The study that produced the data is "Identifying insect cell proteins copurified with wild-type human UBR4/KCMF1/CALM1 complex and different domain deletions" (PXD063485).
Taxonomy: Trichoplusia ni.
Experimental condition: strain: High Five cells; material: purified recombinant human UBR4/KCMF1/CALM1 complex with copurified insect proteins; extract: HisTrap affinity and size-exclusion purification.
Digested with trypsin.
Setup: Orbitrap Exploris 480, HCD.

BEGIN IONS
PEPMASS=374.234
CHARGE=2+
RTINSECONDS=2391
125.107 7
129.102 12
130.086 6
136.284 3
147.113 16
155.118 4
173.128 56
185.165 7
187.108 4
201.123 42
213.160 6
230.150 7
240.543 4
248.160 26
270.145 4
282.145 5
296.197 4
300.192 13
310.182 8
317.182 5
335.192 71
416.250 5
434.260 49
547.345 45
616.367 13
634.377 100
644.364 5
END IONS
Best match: LSIVSTK, almost certain, 98%
Modifications: none
Formula: C33H62N8O11
Share of listed intensity explained: 92%
Bonds covered: 6 of 6
Protein match: THO complex subunit 2 (LOC113508377, A0A7E5X1X0)
Location: 315-321
Labelled peaks:
634.377 → y(6)
335.192 → y(3)
173.128 → a(2)
434.260 → y(4)
547.345 → y(5)
201.123 → b(2)
248.160 → y(2)
147.113 → y(1)
616.367 → y(6)-18
300.192 → internal SIV
129.102 → y(1)-18
185.165 → internal IV-28
230.150 → y(2)-18
130.086 → y(1)-17
213.160 → internal IV
416.250 → y(4)-18
317.182 → y(3)-18
296.197 → b(3)-18
187.108 → internal VS